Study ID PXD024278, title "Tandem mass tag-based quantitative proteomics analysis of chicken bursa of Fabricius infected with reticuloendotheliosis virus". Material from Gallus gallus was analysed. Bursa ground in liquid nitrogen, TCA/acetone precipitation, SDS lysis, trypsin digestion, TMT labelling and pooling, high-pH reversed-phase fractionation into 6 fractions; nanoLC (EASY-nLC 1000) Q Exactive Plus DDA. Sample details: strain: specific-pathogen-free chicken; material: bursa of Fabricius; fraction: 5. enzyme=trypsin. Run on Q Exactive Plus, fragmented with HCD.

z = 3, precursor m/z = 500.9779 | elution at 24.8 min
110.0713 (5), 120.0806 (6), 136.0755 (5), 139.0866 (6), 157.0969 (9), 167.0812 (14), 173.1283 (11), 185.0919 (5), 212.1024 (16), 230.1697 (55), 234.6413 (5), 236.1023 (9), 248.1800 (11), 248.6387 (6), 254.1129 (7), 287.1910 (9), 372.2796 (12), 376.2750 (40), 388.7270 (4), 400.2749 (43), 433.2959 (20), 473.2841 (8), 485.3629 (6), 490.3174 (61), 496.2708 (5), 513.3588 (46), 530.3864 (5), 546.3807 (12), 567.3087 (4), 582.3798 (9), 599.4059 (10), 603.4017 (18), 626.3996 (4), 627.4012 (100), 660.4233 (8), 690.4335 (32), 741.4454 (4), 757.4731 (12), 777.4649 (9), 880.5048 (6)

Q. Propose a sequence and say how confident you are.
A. (tmt)-GLLNPSSLNK(tmt)
Assignment confidence: confident, 99%

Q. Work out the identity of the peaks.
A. 157.10 -> internal PS-CO, 167.08 -> internal PS-H2O, 185.09 -> internal PS, 212.10 -> internal NP, 230.17 -> cleaved tag, 287.19 -> b1, 372.28 -> a2, 376.28 -> y1, 400.27 -> b2, 485.36 -> a3, 490.32 -> y2, 513.36 -> b3, 599.41 -> a4, 603.40 -> y3, 627.40 -> b4, 690.43 -> y4, 777.46 -> y5, 880.50 -> b7-H2O

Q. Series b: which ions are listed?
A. b1, b2, b3 and b4.

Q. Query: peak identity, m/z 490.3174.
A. The ion observed at m/z 490.3174 is y2. It represents the last 2 residues (NK), charge 1+.

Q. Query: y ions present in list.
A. y1, y2, y3, y4 and y5.

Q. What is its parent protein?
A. Endonuclease domain containing 1 (ENDOD1, A0A8V0Y2I3), residues 145 to 154.